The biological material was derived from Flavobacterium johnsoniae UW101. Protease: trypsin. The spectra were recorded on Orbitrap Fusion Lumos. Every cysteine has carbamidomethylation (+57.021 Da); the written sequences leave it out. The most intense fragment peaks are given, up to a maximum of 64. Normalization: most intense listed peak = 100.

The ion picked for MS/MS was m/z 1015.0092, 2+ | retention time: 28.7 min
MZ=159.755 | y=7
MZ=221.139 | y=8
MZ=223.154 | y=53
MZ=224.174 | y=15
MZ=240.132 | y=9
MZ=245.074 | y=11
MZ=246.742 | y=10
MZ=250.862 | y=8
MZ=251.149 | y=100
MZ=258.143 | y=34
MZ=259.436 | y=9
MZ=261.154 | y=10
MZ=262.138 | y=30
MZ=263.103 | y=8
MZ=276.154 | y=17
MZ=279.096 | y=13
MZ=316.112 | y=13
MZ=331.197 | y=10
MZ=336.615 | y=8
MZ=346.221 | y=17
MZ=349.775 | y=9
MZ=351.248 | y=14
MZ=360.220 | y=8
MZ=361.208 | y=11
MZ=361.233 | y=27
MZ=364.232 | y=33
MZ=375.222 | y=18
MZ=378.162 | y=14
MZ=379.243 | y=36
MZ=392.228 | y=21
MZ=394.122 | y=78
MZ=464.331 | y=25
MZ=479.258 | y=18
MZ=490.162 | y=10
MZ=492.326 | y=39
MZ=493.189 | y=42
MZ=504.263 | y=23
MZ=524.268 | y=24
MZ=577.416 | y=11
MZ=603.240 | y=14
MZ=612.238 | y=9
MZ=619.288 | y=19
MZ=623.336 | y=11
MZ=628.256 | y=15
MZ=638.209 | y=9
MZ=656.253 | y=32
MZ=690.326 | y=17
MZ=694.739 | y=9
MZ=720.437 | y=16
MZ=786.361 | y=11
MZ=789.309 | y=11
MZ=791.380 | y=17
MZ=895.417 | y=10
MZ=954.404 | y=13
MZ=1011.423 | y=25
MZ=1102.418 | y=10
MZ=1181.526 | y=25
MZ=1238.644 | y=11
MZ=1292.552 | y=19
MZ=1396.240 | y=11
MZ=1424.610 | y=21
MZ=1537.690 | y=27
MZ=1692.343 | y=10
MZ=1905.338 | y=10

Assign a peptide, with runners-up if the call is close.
{"KIHIIDQGLGM[Dioxidation]TADEVEK": "90%"}

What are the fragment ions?
y2: 276.154
y3: 375.222
y4: 504.263
y5: 619.288
y6: 690.326
y7: 791.380
y8: 954.404
y9: 1011.423
y11: 1181.526
y13: 1424.610
y14: 1537.690
b3: 379.243
b4: 492.326
b6: 720.437
b11: 1238.644
y2-H2O: 258.143
y12-NH3: 1292.552
b2-H2O: 224.174
b3-H2O: 361.233
a3: 351.248
a4: 464.331
internal ADE: 316.112
internal IHI: 364.232
internal HIID: 479.258

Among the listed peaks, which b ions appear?
b3, b4, b6 and b11.